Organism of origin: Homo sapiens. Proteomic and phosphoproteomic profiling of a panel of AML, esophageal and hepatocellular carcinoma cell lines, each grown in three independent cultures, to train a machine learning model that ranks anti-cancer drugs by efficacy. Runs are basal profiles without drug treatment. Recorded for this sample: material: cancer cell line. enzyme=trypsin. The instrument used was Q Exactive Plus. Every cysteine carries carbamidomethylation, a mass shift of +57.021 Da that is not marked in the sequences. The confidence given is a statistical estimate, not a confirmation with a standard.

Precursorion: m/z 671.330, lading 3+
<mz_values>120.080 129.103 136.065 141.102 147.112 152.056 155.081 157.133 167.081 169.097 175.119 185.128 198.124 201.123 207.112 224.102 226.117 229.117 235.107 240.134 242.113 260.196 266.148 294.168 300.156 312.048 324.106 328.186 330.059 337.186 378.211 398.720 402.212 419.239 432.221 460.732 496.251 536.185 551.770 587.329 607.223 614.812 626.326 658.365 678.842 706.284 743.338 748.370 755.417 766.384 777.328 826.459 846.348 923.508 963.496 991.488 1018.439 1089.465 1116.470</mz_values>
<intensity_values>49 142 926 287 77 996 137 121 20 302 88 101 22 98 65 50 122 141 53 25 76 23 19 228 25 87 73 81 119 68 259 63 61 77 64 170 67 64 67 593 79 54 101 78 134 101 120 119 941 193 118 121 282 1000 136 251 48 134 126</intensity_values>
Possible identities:
- RS[Phospho]PDAVASPGAPAPAPAPFR 0.99
PTMs: phosphorylation on S2
Chemical formula: C86H135N26O28P
Intensity explained: 61%
Backbone bonds with an ion: 13 of 19
Protein match: Homeobox protein unc-4 homolog (UNCX, A6NJT0)
Taxon: Homo sapiens
Residues the ladder does not order: R1-S2, P3-D4, S8-G10, P16-A17, P18-F19
Peak identities:
- 120.080: immonium F
- 141.102: AP-CO internal
- 155.081: PG internal
- 169.097: AP internal
- 175.119: y(1)
- 224.102: SPG-H2O internal
- 226.117: PGA internal
- 240.134: APA internal
- 242.113: SPG internal
- 266.148: PAP internal
- 294.168: y(5)++
- 324.106: b(2)
- 337.186: APAP internal
- 378.211: y(7)++
- 402.212: y(3)-NH3
- 419.239: y(3)
- 432.221: b(9)-H3PO4++
- 460.732: b(10)-H3PO4++
- 496.251: b(11)-H3PO4++
- 536.185: b(4)
- 587.329: y(5)
- 607.223: b(5)
- 658.365: y(6)
- 706.284: b(6)
- 755.417: y(7)
- 766.384: b(8)-H3PO4
- 777.328: b(7)
- 826.459: y(8)
- 846.348: b(8)-H2O
- 923.508: y(9)
- 991.488: b(11)-H3PO4
- 1018.439: b(10)
- 1089.465: b(11)